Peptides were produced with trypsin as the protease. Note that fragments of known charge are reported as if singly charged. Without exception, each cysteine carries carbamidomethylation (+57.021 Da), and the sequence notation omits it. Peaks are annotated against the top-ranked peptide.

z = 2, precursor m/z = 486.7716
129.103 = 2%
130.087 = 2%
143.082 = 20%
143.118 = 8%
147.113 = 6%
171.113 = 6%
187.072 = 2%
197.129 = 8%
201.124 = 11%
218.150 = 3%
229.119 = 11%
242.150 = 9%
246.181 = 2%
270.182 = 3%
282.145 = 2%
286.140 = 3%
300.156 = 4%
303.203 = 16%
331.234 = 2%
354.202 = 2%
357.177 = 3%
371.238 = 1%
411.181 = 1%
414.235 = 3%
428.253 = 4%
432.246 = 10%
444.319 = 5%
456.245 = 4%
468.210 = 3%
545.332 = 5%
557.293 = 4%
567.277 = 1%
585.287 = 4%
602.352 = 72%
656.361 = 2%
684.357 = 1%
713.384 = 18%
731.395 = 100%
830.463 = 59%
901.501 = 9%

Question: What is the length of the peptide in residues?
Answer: It has 10 residues.

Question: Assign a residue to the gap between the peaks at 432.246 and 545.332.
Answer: They sit 113.086 apart, and that matches leucine or isoleucine (L/I) (residue mass 113.084).

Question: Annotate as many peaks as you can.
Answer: y1+ +K = 147.11 | y2+ +V = 246.18 | y3+ +G = 303.20 | y4+ +E = 432.25 | y5+ +L = 545.33 | y6+ +G = 602.35 | y7+ +E = 731.40 | y8+ +V = 830.46 | y9+ +A = 901.50 | b2+ +AA = 143.08 | b3+ +V = 242.15 | y1-H2O+ = 129.10 | y1-NH3+ = 130.09 | y4-H2O+ = 414.24 | y7-H2O+ = 713.38 | AV-CO internal = 143.12 | AV internal = 171.11 | EG internal = 187.07 | VE-CO internal = 201.12 | VE internal = 229.12 | AVE-H2O internal = 282.15 | VEG internal = 286.14 | AVE internal = 300.16 | AVEG internal = 357.18

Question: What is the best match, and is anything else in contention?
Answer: {"AAVEGLEGVK": "99%"}

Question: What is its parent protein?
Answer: histidine--tRNA ligase (LOC113508450, A0A7E5X2A1, Trichoplusia ni), residues 386 to 395 (not unique: other genes encoding it, 1).

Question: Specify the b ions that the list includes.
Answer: b2 and b3.

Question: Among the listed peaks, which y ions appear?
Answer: y1, y2, y3, y4, y5, y6, y7, y8 and y9.

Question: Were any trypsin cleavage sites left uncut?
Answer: None.